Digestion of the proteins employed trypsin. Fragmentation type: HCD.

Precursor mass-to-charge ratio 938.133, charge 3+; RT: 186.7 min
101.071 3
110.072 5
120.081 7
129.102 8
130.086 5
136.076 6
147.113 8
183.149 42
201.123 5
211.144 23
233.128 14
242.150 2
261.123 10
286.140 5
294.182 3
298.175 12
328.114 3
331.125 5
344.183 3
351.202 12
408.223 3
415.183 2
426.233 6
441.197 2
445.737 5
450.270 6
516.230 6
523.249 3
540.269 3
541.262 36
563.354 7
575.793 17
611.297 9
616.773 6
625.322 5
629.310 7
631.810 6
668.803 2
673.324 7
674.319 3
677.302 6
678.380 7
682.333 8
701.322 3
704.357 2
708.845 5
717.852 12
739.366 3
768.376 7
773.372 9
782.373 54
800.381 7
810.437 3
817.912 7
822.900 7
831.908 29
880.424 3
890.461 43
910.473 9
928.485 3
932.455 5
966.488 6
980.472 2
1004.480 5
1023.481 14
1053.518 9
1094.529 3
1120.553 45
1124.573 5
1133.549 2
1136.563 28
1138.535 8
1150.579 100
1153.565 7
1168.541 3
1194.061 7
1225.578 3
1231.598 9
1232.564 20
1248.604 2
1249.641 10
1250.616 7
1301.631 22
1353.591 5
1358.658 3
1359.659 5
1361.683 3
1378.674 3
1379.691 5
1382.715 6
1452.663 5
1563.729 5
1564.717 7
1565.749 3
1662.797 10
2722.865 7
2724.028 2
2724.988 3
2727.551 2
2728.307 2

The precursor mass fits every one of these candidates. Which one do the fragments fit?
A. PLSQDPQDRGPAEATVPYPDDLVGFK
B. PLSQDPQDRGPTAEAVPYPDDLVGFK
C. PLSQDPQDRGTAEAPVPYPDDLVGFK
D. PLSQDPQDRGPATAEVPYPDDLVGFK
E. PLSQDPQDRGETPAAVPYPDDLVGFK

D

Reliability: 0.99
Marked peaks:
| m/z | ion |
|---|---|
| 1150.579 | y10 |
| 782.373 | b15++ |
| 890.461 | y8 |
| 183.149 | a2 |
| 541.262 | b5 |
| 831.908 | b16++ |
| 1136.563 | y21++ |
| 211.144 | b2 |
| 1301.631 | y24++ |
| 575.793 | y10++ |
| 233.128 | internal PY-CO |
| 298.175 | b3 |
| 717.852 | b14++ |
| 351.202 | y3 |
| 1662.797 | b16 |
| 1249.641 | y11 |
| 261.123 | internal PY |
| 1231.598 | b23++ |
| 773.372 | b15-H2O++ |
| 1053.518 | y9 |
| 129.102 | y1-H2O |
| 682.333 | b13++ |
| 147.113 | y1 |
| 678.380 | y6 |
| 120.081 | imm F |
| 563.354 | y5 |
| 1194.061 | y22++ |
| 673.324 | b13-H2O++ |
| 822.900 | b16-H2O++ |
| 966.488 | y18++ |
| 631.810 | b12++ |
| 136.076 | imm Y |
| 450.270 | y4 |
| 426.233 | b4 |
| 201.123 | internal LS |
| 1563.729 | b15 |
| 445.737 | y8++ |
| 932.455 | p-NH3+++ |
| 130.086 | y1-NH3 |
| 708.845 | b14-H2O++ |
| 625.322 | y11++ |
| 331.125 | internal SQD |
| 328.114 | internal PDD |
| 1094.529 | b10 |
| 101.071 | imm Q |
| 1378.674 | y12 |
| 880.424 | b17++ |
| 294.182 | y2 |
| 540.269 | internal PDDLV |
| 408.223 | b4-H2O |
| 523.249 | b5-H2O |
| 441.197 | internal PDDL |
| 1133.549 | y10-NH3 |